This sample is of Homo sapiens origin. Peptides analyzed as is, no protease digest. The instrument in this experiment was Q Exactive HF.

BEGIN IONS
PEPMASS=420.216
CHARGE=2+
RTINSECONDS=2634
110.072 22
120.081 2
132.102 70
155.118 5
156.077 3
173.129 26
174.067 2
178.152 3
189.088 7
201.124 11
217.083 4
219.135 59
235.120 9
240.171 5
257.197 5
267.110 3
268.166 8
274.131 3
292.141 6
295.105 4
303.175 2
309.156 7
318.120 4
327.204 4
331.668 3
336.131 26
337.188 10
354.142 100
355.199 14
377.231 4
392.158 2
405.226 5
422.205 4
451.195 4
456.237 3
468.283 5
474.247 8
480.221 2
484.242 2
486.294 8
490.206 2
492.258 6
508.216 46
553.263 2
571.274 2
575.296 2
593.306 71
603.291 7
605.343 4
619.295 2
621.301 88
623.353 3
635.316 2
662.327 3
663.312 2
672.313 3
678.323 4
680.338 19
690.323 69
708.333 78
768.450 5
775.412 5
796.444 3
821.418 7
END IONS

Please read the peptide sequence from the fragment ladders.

The precursor, m/z 420.216 with charge state 2+, has neutral mass 838.417 Da.

y ladder, starting at 19.018 for water plus a proton, read from the C-terminus:
y1 132.102: +113.084 = L/I
y2 219.135: +87.033 = S
y 486.294: +267.159 = an unresolved gap
y 623.353: +137.059 = H
Final y -> MH+: 216.07 = maybe D + T, or E + S; order not shown

We read the b series from the N-terminus, starting from a proton (1.007):
b2 217.083: +216.076 = maybe C + L/I, or D + T, or E + S; order not shown
b3 354.142: +137.059 = H
b4 451.195: +97.053 = P
b5 508.216: +57.021 = G
b6 621.301: +113.085 = L/I
b7 708.333: +87.032 = S
Final b -> MH+ less water: 113.08 = L/I

Sequence with mass gaps: <216.076>HPGLSL. Read L as L or I.

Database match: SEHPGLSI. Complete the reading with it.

SE accounts for the 216.076 gap (calc. 216.075).
Peptide mass: 838.418 Da (calculated).

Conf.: 99%
Matched peaks: 132.102: y1 | 219.135: y2 | 486.294: y5 | 623.353: y6 | 217.083: b2 | 354.142: b3 | 451.195: b4 | 508.216: b5 | 621.301: b6 | 708.333: b7 | 201.124: y2-H2O | 468.283: y5-H2O | 605.343: y6-H2O | 303.175: y6-H2O^2 | 336.131: b3-H2O | 490.206: b5-H2O | 603.291: b6-H2O | 690.323: b7-H2O | 189.088: a2 | 480.221: a5 | 593.306: a6 | 680.338: a7 | 235.120: int(HP) | 267.110: int(EH) | 268.166: int(PGL) | 292.141: int(HPG) | 355.199: int(PGLS) | 405.226: int(HPGL) | 110.072: immonium H